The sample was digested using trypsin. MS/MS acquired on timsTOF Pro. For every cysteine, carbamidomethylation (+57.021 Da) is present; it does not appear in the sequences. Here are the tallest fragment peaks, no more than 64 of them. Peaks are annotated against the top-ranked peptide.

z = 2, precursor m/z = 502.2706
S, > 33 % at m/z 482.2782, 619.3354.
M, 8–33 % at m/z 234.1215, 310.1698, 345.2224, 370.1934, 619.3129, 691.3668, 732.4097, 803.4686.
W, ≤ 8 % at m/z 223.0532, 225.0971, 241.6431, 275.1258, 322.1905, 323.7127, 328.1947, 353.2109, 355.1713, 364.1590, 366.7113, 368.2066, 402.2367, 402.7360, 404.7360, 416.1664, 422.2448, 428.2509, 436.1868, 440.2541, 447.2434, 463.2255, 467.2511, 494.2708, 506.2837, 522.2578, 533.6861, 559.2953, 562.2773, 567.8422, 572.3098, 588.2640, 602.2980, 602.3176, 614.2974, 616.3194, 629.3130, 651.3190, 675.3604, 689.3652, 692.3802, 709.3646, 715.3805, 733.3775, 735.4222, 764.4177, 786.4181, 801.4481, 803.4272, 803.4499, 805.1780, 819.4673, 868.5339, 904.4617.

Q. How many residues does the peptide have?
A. The peptide is 9 residues long.

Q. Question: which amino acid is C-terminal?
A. Arginine, i.e. R.

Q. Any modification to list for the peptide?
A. None.

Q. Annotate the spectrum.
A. y4++ = 241.6431; y5++ = 310.1698; y3-NH3 = 328.1947; y3 = 345.2224; y6++ = 366.7113; y7++ = 402.2367; y4 = 482.2782; b5 = 522.2578; y5-NH3 = 602.3176; y5 = 619.3354; y6-NH3 = 715.3805; y6 = 732.4097; y7-NH3 = 786.4181; y7 = 803.4686

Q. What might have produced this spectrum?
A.
1. AEALHHLGR	0.99

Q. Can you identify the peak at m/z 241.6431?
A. That peak, m/z 241.6431, is y4++: the last 4 residues (HLGR), charge 2+.

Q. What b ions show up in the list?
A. b5.

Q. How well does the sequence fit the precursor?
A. With a calculated m/z of 502.2752, the error comes to -9.2 ppm.